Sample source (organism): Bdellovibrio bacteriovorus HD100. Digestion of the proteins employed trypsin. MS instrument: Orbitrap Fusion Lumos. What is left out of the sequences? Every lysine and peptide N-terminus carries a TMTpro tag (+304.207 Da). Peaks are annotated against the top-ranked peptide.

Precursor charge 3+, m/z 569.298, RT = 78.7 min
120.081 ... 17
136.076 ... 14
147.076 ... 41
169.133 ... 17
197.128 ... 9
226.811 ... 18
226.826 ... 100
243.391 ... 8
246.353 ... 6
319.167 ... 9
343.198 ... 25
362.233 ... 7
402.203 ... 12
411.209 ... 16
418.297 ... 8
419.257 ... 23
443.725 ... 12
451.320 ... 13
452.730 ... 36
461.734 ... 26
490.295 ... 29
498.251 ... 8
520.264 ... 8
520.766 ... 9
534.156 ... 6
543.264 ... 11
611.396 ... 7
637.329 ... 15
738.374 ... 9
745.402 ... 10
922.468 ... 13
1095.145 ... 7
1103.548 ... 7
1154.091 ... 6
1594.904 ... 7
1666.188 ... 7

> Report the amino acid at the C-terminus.
Q (glutamine).

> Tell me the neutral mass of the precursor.
First m/z − 1.00728, then × 3: 1704.872 Da.

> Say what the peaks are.
120.081  F immonium
136.076  Y immonium
147.076  y1
343.198  y3
419.257  b1
490.295  b2
637.329  b3
738.374  b4
922.468  b6-H2O
1103.548  b7

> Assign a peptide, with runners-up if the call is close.
NAM[Oxidation]TTTYLFPVQ (very strong, 99%)

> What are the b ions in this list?
b1, b2, b3, b4 and b7.

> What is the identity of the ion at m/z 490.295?
The ion at m/z 490.295 is b2, corresponding to the first 2 residues (NA), charge 1+.

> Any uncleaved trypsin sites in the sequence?
Count: 0.

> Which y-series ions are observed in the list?
y1 and y3.